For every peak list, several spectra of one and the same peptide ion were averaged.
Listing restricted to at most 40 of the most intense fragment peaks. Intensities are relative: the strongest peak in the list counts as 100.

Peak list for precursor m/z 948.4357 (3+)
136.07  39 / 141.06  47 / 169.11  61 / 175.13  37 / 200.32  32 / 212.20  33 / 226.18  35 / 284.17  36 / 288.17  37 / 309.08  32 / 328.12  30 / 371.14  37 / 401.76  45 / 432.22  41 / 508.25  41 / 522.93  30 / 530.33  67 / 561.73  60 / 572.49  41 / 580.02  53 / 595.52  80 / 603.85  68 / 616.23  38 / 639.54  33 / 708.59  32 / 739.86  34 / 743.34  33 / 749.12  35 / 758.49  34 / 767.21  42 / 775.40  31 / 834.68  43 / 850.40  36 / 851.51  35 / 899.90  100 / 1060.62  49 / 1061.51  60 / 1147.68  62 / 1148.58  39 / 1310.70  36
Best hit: QGDSSSSSSNNATAAPAYSSQSVEEILR
Confidence: 0.90
Formula: C114H183N35O50
Calculated monoisotopic mass: 2842.2853 Da
Share of listed intensity explained: 35%
Bonds covered: 9 of 27
Residues whose order the peaks leave open: Q1-A14, P16-A17, S20-S22, V23-E24, E25-I26
Fragment assignments: 175.13: y1, 288.17: y2, 530.33: y4, 758.49: y6, 1060.62: y9, 1147.68: y10, 1310.70: y11, 739.86: y13 2+, 775.40: y14 2+, 767.21: b17 2+, 169.11: b2-NH3, 371.14: b4-NH3, 136.07: immonium Y, 1148.58: y10 13C

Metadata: Taxonomy: Zea mays. Fragmentation type: HCD. Low-resolution MS/MS; allow 0.5 m/z on fragment masses.